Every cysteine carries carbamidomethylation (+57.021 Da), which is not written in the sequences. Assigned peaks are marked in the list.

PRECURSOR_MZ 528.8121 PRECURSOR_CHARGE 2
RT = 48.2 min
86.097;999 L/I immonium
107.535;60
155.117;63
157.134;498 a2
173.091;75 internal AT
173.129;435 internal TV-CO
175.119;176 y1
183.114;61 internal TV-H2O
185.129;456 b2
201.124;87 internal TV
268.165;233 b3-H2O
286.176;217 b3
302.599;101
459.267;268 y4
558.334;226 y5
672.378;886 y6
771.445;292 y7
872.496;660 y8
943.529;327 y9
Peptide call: IATVNVNGIR
ID confidence: 0.99
Mods: none
Formula: C45H81N15O14
Theoretical neutral mass: 1055.6087 Da
Matched intensity: 96%
Backbone bonds with an ion: 7 of 9
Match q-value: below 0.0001
Measured neutral mass: 1055.610 Da
Order not fixed by the main ion series: N7-I9

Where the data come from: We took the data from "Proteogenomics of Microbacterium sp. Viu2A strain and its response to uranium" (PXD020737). Source organism: Microbacterium sp. Sample conditions: strain: Viu2A. Peptides were produced with trypsin as the protease. Acquisition instrument: Q Exactive HF.